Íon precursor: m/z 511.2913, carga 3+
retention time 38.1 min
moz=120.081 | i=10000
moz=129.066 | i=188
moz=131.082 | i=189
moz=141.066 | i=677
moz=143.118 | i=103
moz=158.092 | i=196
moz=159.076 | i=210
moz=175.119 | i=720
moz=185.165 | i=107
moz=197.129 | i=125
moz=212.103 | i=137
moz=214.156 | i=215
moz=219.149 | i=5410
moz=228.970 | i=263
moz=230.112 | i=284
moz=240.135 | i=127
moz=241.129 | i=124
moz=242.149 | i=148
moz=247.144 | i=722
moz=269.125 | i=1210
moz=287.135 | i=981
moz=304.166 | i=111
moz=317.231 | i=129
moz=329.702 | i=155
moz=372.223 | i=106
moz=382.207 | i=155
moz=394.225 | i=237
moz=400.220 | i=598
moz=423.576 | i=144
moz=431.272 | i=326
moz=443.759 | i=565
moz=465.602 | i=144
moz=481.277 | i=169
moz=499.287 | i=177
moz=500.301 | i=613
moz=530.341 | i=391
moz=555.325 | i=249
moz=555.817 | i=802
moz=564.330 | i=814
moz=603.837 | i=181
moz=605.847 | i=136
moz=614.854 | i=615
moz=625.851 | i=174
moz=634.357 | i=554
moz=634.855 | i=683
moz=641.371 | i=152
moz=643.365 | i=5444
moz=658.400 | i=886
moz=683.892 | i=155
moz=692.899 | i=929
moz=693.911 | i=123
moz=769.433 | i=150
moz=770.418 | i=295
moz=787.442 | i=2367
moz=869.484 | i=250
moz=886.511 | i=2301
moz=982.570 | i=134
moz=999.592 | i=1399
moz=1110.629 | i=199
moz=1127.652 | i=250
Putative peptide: FVGTQLVEQVNK[+14.0157]R
Reliability: 0.90
PTMs: methylation on K12
Error: +0.2 ppm
Explained intensity: 95%
Backbone bonds with an ion: 12 of 12
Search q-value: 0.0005
Measured neutral mass: 1530.852 Da
Residues the ladder does not order: none
Assignments: imm(F) at 120.081, y11^2 at 643.365, a2 at 219.149, y6 at 787.442, y7 at 886.511, y8 at 999.592, internal-GTQ-H2O at 269.125, internal-GTQ at 287.135, y12^2 at 692.899, y5 at 658.400, y9^2 at 564.330, y9-NH3^2 at 555.817, b2 at 247.144, y1 at 175.119, y11-NH3^2 at 634.855, internal-GT-H2O at 141.066, y10^2 at 614.854, y8^2 at 500.301, internal-GTQL at 400.220, y7^2 at 443.759, y11-H2O^2 at 634.357, y4 at 530.341, y3 at 431.272, y6-NH3 at 770.418, internal-TQ at 230.112, y9 at 1127.652, y7-NH3 at 869.484, y9-H2O^2 at 555.325, y6^2 at 394.225, internal-QL-CO at 214.156, internal-GT at 159.076, y9-NH3 at 1110.629, y1-NH3 at 158.092, internal-GT-CO at 131.082, y5^2 at 329.702, y12-H2O^2 at 683.892, y5-NH3 at 641.371, y6-H2O at 769.433, internal-QL at 242.149, internal-TQ-H2O at 212.103, y10-H2O^2 at 605.847, y8-NH3 at 982.570, y2 at 317.231, b3 at 304.166

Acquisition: Sample conditions: organism: Metallosphaera javensis; material: whole cells; treatment: none (host monoculture). Digestion protease: trypsin. Recorded with HCD fragmentation (instrument: Orbitrap Exploris 480).